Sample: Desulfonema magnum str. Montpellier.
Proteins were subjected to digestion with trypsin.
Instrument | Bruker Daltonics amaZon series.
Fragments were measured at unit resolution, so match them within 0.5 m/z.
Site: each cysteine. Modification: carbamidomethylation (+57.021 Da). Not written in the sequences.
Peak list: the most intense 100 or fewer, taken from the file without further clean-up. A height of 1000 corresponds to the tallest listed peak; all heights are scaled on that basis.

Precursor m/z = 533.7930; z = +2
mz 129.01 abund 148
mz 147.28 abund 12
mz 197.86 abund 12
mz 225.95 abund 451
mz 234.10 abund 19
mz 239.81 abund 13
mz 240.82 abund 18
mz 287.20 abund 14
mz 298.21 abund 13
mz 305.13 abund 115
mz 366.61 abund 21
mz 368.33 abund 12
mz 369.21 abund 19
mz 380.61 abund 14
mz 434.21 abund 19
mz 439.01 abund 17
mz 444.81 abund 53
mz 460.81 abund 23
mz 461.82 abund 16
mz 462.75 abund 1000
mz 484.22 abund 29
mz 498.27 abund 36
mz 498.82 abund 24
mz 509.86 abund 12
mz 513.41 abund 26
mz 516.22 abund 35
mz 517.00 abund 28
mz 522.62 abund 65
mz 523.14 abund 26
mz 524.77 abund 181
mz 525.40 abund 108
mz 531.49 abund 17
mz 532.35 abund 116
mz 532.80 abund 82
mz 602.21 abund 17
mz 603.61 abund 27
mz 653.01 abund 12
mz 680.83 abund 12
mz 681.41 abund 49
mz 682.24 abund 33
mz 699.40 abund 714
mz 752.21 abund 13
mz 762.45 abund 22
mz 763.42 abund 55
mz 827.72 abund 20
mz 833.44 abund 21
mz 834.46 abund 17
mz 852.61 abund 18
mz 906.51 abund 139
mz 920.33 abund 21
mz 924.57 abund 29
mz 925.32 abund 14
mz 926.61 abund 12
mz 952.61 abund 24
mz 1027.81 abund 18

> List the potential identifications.
AAPKPAPEASK
Chance of being right: 0.99

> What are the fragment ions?
462.75: y9++, 699.40: y7, 524.77: precursor-H2O++, 129.01: y1-H2O, 906.51: y9-H2O, 305.13: y3, 681.41: y7-H2O, 498.27: y10++, 924.57: y9, 513.41: y5-H2O, 460.81: b10++, 762.45: b8, 920.33: b10, 833.44: b9

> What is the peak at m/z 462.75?
The ion y9++ gives the peak at m/z 462.75; it corresponds to the last 9 residues (PKPAPEASK), charge 2+.

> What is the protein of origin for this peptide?
Acetyl-CoA decarbonylase/synthase complex, subunit delta (cdhD, A0A975BGJ1), residues 358 to 368.